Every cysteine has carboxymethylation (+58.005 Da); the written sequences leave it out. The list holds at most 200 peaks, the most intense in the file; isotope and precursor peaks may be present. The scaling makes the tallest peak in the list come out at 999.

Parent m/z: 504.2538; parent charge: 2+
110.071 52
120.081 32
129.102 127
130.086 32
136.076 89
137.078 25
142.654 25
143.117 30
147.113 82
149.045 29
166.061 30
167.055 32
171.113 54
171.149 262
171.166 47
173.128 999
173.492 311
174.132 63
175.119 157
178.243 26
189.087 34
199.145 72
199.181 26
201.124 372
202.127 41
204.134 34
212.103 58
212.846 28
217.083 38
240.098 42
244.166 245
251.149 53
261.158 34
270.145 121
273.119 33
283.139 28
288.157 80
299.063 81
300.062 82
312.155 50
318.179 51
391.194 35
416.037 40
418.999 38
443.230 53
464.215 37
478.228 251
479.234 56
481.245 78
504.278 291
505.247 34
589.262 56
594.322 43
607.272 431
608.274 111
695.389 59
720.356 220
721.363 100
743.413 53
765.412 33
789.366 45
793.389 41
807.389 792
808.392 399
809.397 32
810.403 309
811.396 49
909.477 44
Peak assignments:
y1 175.119
y3 391.194
y4 478.228
y5 607.272
y6 720.356
y7 807.389
b2 201.124
b3 288.157
y2-NH3 273.119
y5-H2O 589.262
b3-H2O 270.145
a2 173.128
int(ST) 189.087
int(ES) 217.083
a2 M+1 174.132
b2 M+1 202.127
y4 M+1 479.234
y5 M+1 608.274
y6 M+1 721.363
y7 M+1 808.392
y7 M+2 809.397
Proposed peptide: SLSLESTDR [0.99]
PTMs: none | Chemical formula: C40H70N12O18 | Calculated monoisotopic mass: 1006.4931 Da | Matched intensity: 56% | Source protein: Serine/threonine-protein kinase MRCK alpha (CDC42BPA, Q5VT25) | Position in protein: 1719-1727 | Neutral mass: 1006.493 Da | Residues whose order the peaks leave open: S1-L2, T7-D8

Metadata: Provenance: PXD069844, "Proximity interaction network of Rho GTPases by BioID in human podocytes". The sample originates from Homo sapiens. Recorded for this sample: material: immortalized podocytes, streptavidin pulldown; treatment: BioID bait Rac1; genotype: nucleotide-free mutant. Protein digestion was performed with trypsin. Run on Orbitrap Fusion.